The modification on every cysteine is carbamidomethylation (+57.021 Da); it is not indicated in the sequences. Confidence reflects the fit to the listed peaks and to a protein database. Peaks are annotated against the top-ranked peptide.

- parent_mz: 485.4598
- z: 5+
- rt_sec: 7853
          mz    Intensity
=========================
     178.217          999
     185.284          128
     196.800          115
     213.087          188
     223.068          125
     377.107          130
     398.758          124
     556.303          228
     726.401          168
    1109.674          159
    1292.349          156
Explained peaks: 556.303 = y4, 726.401 = y6
Peptide call: QINHPELHMVLSNLAAVLMHR
Assignment confidence: 60%
Other possibilities: none of these 40%
Measured neutral mass: 2422.263 Da

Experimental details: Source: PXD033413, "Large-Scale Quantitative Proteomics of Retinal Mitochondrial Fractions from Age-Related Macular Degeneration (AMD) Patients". The sample was sourced from Homo sapiens. Experimental condition: material: retinal pigment epithelium, organelle-enriched fraction; clinical group: no AMD (Minnesota Grading System stage 1). Enzyme used for proteolysis: trypsin. The instrument was Orbitrap Fusion Lumos.